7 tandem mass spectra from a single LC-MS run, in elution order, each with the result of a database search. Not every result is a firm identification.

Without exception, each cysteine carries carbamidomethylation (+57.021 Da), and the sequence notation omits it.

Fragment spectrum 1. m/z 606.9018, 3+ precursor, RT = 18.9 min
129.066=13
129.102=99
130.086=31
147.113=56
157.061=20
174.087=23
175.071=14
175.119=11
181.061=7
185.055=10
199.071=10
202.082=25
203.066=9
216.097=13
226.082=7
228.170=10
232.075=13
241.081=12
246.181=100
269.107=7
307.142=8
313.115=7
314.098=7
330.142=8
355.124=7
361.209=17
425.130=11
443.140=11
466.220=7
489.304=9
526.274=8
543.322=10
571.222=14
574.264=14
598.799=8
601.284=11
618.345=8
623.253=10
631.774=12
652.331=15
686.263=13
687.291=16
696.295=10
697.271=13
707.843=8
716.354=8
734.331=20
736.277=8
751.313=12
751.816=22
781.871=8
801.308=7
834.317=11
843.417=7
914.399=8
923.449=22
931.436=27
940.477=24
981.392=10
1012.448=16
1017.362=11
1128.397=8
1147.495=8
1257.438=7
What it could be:
* NSQEDSEDS(+79.97)EEKDVK (fairly high, 95%)
Annotated peaks:
129.102 y1-H2O
130.086 y1-NH3
147.113 y1
174.087 a2
175.071 int. DS-CO
185.055 b2-NH3
202.082 b2
203.066 int. DS
216.097 int. SQ
228.170 y2-H2O
246.181 y2
313.115 b3-NH3
330.142 b3
361.209 y3
466.220 y8-H3PO4++
489.304 y4
571.222 y9-NH3++
574.264 y10-H3PO4++
618.345 y5
623.253 y10++
631.774 y11-H3PO4++
696.295 y12-H3PO4++
736.277 y12-H2O++
931.436 y8-H3PO4

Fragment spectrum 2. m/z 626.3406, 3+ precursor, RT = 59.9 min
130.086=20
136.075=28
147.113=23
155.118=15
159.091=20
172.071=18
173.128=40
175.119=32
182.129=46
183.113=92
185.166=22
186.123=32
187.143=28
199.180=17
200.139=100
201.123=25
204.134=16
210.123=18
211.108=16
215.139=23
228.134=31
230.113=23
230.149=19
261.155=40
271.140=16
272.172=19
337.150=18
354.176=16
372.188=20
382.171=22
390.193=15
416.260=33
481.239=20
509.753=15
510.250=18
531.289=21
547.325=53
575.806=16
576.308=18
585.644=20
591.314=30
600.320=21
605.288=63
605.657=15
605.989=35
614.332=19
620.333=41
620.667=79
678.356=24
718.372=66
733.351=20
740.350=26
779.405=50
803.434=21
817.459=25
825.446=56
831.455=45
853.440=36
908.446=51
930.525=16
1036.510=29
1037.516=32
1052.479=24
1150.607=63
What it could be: no confident match

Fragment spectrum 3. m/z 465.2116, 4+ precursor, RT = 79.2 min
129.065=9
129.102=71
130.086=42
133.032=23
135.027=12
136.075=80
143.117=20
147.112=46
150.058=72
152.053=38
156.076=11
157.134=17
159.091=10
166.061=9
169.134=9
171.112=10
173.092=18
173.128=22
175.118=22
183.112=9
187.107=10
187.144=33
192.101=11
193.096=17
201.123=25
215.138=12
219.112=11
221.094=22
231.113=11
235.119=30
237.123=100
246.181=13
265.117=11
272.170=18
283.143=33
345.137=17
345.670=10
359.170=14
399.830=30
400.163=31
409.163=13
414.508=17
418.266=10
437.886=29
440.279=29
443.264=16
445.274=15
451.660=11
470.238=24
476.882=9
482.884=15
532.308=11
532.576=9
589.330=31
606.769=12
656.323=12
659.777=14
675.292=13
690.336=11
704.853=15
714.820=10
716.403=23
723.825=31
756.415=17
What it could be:
* TYFPHFDVSHGSAQVK plus a calcium ion in place of two protons (+37.947 Da), site not determined (fairly high, 90%)
Annotated peaks:
129.102 y1-H2O
130.086 y1-NH3
136.075 imm. Y
147.112 y1
237.123 a2
246.181 y2
265.117 b2
445.274 y4
482.884 y13+++
532.308 y5
589.330 y6
606.769 y11++
675.292 y12++
714.820 y13-H2O++
723.825 y13++

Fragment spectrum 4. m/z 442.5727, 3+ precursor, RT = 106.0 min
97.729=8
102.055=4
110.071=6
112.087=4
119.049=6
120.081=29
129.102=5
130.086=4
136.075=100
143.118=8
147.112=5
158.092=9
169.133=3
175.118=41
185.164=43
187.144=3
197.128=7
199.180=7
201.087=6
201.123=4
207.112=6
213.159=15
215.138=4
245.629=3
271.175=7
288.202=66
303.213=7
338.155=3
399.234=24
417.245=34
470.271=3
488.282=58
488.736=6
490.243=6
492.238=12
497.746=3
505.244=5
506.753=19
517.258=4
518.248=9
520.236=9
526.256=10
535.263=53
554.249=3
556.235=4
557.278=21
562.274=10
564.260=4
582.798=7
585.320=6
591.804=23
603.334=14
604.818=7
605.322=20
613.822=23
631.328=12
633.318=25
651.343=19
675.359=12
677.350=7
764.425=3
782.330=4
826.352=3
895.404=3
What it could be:
* VLTPELYAELR with a sodium ion in place of a proton (+21.982 Da); the site is not settled (fairly high, 90%)
Annotated peaks:
102.055 imm. E
112.087 imm. R-NH3
136.075 imm. Y
158.092 y1-NH3
175.118 y1
185.164 a2
187.144 int. LT-CO
197.128 int. LT-H2O
201.087 int. AE
213.159 b2
215.138 int. LT
271.175 y2-NH3
288.202 y2
399.234 y3-H2O
417.245 y3
470.271 y4-H2O
488.282 y4
497.746 y8-H2O++
506.753 y8++
557.278 y9++
604.818 y10-H2O++
613.822 y10++
651.343 y5
675.359 b6
764.425 y6

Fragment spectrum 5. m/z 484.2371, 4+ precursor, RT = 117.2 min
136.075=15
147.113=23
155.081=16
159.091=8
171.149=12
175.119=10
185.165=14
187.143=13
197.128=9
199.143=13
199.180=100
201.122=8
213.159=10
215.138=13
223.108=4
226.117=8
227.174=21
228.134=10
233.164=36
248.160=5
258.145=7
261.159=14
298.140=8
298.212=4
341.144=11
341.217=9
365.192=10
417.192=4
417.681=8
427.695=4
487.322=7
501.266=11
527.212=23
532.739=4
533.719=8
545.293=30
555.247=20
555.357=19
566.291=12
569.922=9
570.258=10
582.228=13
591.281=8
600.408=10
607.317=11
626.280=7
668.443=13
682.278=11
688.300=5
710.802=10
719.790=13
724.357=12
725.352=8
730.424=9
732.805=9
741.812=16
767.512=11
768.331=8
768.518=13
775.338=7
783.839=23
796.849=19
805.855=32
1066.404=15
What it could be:
* IIPGADADVVVWDPEATK + a calcium ion in place of two protons (+37.947 Da) (site open) (low, 40%)
Annotated peaks:
147.113 y1
159.091 imm. W
199.180 a2
226.117 int. PGA
227.174 b2
248.160 y2
298.140 int. PEA
298.212 int. VVV
341.144 int. PGAD
427.695 y16++++
527.212 int. PGADAD
532.739 y9-H2O++
545.293 y5
591.281 y10++
741.812 y13++
768.331 y14-H2O++
796.849 y15-H2O++
805.855 y15++

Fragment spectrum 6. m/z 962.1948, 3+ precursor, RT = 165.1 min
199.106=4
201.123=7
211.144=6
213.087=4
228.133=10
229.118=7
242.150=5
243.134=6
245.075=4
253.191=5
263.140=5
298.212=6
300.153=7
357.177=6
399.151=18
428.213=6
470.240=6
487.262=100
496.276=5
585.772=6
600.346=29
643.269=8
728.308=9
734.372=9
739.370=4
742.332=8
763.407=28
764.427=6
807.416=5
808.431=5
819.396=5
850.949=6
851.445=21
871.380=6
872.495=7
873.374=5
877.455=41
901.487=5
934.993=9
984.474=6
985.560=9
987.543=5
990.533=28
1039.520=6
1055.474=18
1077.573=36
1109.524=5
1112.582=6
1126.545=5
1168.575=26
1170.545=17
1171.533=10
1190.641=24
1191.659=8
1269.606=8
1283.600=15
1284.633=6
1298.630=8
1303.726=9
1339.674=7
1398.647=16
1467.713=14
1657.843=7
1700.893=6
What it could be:
* ALIPSSQNEVELGELLLSLNYLPSAGR via the M+1 peak (fairly high, 90%)
Annotated peaks:
201.123 int. LS
211.144 int. IP
228.133 int. LN
229.118 int. EV
243.134 int. EL
298.212 b3
300.153 int. ELG
470.240 y5-NH3
487.262 y5
600.346 y6
643.269 int. PSSQNE
763.407 y7
764.427 y14-H2O++
877.455 y8
990.533 y9
1077.573 y10
1168.575 b11
1190.641 y11
1303.726 y12
1467.713 b14

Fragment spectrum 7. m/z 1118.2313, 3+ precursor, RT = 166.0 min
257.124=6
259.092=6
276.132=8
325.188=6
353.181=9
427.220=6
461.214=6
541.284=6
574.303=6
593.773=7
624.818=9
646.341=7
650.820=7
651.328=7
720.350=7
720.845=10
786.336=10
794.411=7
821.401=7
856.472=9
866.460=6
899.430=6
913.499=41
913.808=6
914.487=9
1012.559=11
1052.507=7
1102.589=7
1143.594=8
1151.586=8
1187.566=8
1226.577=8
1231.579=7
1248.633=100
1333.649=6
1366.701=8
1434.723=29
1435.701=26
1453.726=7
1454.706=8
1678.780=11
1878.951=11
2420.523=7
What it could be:
* LGSWAGEGTAGGAALSALSFLWPTGGAAATGGLGYR via the M+1 peak (low, 60%)
Annotated peaks:
257.124 int. AGGA
353.181 y7-H2O++
624.818 y14++
794.411 y8
1151.586 y13
1248.633 y14
1434.723 y15
1454.706 y32++

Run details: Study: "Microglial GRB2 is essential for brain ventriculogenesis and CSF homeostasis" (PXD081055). The sample was obtained from Mus musculus. Sample conditions: material: whole brain; genotype: microglia-specific Grb2 knockout (Cx3cr1-Cre Grb2 fl/fl); health: hydrocephalus. The enzyme used for digestion was trypsin. Fragmentation: HCD; instrument: Q Exactive Plus.